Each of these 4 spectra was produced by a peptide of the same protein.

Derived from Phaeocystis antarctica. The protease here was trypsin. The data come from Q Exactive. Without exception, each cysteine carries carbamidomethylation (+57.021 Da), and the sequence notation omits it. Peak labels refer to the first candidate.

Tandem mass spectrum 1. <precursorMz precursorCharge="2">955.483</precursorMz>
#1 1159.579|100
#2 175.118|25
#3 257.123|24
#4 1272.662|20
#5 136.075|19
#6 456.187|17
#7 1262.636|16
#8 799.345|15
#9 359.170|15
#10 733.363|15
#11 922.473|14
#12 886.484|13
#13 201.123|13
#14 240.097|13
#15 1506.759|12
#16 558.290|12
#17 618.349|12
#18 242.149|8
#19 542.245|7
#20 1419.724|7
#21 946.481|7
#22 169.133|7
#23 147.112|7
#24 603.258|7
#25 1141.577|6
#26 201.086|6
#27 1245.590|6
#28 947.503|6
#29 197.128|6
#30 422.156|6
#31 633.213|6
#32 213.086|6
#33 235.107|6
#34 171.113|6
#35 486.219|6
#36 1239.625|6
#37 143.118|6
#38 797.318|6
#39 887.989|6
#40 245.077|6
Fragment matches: y1+ 147.112 | int PD 213.086 | int FS 235.107 | b3-NH3+ 240.097 | int QI 242.149 | int DE 245.077 | b3+ 257.123 | int DEQI 486.219 | int PDLTD 542.245 | y5+ 618.349 | y6+ 733.363 | y8+ 947.503 | y10-H2O+ 1141.577 | y10+ 1159.579 | y11+ 1272.662 | y12+ 1419.724 | y13+ 1506.759
Call: QGAFSFLPDLTDEQITK
Match confidence: 99%

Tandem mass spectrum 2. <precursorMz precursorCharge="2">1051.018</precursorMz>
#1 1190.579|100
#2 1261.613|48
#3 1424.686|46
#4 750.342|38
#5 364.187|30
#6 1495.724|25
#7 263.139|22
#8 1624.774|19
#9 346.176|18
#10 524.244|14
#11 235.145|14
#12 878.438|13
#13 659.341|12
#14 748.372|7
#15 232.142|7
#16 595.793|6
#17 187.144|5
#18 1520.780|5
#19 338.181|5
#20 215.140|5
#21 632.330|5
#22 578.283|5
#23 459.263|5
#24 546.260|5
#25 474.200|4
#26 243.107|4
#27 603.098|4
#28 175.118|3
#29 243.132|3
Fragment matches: int TI-CO 187.144 | int TI 215.140 | a2+ 235.145 | b2+ 263.139 | y2+ 338.181 | b3-H2O+ 346.176 | b3+ 364.187 | b4-H2O+ 459.263 | y4+ 524.244 | y10++ 595.793 | b6-H2O+ 659.341 | y13++ 748.372 | y6+ 750.342 | y7+ 878.438 | y10+ 1190.579 | y11+ 1261.613 | y12+ 1424.686 | y13+ 1495.724 | y14+ 1624.774
Call: VYTIEAYAPSQKPEGERY
Match confidence: 99%

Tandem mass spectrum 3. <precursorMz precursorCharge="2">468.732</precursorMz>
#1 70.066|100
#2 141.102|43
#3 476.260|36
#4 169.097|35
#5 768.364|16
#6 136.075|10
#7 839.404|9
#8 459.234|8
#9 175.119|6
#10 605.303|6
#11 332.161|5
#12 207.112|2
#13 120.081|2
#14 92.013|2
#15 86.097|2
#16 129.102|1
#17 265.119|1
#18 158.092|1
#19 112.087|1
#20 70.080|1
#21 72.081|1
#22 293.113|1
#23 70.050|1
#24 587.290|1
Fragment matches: imm(P) 70.066 | imm(R-NH3) 112.087 | imm(F) 120.081 | imm(Y) 136.075 | a2+ 141.102 | y1-NH3+ 158.092 | b2+ 169.097 | y1+ 175.119 | int YE-CO 265.119 | int YE 293.113 | b3+ 332.161 | y4-NH3+ 459.234 | y4+ 476.260 | y5-H2O+ 587.290 | y5+ 605.303 | y6+ 768.364 | y7+ 839.404
Call: PAYEPGFR
Match confidence: 99%

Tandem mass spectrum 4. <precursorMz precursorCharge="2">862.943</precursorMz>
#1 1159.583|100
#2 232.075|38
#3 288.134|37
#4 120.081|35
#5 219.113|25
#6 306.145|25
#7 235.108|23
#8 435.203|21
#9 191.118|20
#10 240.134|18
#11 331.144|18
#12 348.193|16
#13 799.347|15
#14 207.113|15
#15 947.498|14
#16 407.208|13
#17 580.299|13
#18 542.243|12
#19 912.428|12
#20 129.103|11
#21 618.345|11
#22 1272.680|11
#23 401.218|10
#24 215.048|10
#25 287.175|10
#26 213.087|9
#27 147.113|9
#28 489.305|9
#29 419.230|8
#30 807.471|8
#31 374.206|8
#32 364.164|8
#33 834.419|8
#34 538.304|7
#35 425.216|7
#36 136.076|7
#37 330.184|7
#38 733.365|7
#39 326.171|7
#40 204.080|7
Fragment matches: imm(F) 120.081 | y1-H2O+ 129.103 | y1+ 147.113 | a2+ 191.118 | int FS-CO 207.113 | int PD 213.087 | b2+ 219.113 | int FS 235.108 | b3-H2O+ 288.134 | b3+ 306.145 | int LPD 326.171 | int SFL-H2O 330.184 | int SFL 348.193 | b4-H2O+ 435.203 | y4+ 489.305 | int PDLTD 542.243 | y10++ 580.299 | y5+ 618.345 | y6+ 733.365 | y7+ 834.419 | y8+ 947.498 | y10+ 1159.583 | y11+ 1272.680
Call: AFSFLPDLTDEQITK
Match confidence: 99%

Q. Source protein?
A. Multifunctional fusion protein (rbcS, G9FID9).

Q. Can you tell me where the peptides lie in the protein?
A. QGAFSFLPDLTDEQITK (5-21), AFSFLPDLTDEQITK (7-21), PAYEPGFR (103-110), VYTIEAYAPSQKPEGERY (122-139).

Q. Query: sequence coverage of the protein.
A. 31% coverage, from 43 of 139 residues.